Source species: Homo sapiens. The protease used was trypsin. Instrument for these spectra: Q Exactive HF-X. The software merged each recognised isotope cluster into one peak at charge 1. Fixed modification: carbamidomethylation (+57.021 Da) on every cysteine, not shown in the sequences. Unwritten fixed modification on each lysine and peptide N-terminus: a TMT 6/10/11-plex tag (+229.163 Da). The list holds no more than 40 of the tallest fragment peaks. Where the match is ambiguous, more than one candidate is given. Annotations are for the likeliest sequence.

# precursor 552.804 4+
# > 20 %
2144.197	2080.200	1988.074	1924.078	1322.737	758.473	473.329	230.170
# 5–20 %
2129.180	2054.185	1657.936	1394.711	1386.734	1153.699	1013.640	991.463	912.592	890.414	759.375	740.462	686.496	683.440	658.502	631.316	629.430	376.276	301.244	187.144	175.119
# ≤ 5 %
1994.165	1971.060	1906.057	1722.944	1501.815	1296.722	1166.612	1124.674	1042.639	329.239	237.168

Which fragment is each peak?
y1+ at 376.276; y2+ at 473.329; y2++ at 237.168; y3+ at 629.430; y4+ at 758.473; b1+ at 329.239; b2+ at 686.496; b4+ at 912.592; y4-H2O+ at 740.462; b6-CH4SO+ at 1124.674; b8-CH4SO+ at 1386.734; a1+ at 301.244; a2+ at 658.502; cleaved tag at 230.170

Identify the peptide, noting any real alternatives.
VKPEEM[+15.9949]M[+15.9949]DERPK 99%

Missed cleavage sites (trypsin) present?
None were missed.

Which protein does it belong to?
Apoptotic chromatin condensation inducer in the nucleus (ACIN1, Q9UKV3), residues 314 to 325.

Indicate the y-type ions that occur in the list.
y1, y2, y3 and y4.

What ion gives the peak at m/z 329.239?
The ion at m/z 329.239 is b1+, corresponding to the first residue (V), charge 1+.